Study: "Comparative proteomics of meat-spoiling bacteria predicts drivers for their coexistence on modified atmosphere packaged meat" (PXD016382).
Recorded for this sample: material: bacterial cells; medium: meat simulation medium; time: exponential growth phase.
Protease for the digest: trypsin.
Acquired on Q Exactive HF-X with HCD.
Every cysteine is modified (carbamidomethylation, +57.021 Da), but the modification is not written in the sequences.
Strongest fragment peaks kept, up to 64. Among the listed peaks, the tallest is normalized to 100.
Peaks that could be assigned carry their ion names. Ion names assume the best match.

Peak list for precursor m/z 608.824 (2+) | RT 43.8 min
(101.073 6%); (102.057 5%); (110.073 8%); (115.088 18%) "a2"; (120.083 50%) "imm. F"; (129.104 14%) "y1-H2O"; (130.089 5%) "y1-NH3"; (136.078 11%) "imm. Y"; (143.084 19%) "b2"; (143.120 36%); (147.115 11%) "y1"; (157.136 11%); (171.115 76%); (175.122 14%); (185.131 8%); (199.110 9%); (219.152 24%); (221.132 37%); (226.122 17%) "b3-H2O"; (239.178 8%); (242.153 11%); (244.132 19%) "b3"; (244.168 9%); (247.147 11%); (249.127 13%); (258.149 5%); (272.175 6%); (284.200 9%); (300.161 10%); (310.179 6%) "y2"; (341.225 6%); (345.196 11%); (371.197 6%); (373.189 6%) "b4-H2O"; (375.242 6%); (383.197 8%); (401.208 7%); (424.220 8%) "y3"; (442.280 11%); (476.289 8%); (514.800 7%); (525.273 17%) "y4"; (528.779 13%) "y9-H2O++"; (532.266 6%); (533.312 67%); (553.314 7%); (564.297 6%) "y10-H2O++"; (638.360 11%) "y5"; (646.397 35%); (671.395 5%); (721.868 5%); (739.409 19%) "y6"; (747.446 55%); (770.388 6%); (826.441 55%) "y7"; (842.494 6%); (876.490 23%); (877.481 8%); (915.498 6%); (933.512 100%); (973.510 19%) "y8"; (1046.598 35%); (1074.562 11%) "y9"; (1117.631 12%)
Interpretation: AATFSTLTNYK - very high, 99%
Calculated monoisotopic mass: 1215.6136 Da
Matched intensity: 31%
Cleavages seen: 9 of 10
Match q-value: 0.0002
Protein match: LCP family protein (RAK27_08150, A0AAW9K4K3)
Precursor neutral mass: 1215.633 Da
Order not shown by the fragments: none
Probable second peptide in the scan: VALGETIGTTVR (2+), giving b2 171.115, y1 175.122, b3 284.200, b4 341.225, y3 375.242, y4 476.289, y5 533.312, y6 646.397, y7 747.446, y8 876.490, y9 933.512, y10 1046.598, y11 1117.631